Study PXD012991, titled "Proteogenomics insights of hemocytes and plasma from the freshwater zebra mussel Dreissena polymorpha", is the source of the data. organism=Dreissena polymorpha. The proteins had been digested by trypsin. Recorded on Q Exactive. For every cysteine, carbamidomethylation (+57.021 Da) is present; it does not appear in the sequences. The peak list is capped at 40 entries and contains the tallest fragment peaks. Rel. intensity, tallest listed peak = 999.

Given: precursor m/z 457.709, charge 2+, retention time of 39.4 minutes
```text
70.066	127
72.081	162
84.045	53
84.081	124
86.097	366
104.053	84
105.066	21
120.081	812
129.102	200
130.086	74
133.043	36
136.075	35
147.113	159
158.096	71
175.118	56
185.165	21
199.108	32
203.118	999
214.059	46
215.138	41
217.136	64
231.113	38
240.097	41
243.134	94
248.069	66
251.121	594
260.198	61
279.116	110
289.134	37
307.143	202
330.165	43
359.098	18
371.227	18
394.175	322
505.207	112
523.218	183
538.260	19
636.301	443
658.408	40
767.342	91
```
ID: FMLESCK
Estimated confidence: almost certain, 99%
Also possible: none
PTMs: only the fixed ones; Molecular formula: C39H63N9O12S2; Intensity explained: 69%; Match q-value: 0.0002; Neutral mass: 913.403 Da; Order not shown by the fragments: none
Matched peaks:
- 147.113: y1
- 307.143: y2
- 394.175: y3
- 523.218: y4
- 636.301: y5
- 767.342: y6
- 279.116: b2
- 129.102: y1-H2O
- 130.086: y1-NH3
- 289.134: y2-H2O
- 505.207: y4-H2O
- 251.121: a2
- 215.138: internal LE-CO
- 243.134: internal LE
- 248.069: internal SC
- 330.165: internal LES
- 84.045: imm. E-H2O
- 84.081: imm. K-NH3
- 86.097: imm. L/I
- 104.053: imm. M
- 120.081: imm. F
- 133.043: imm. C(cam)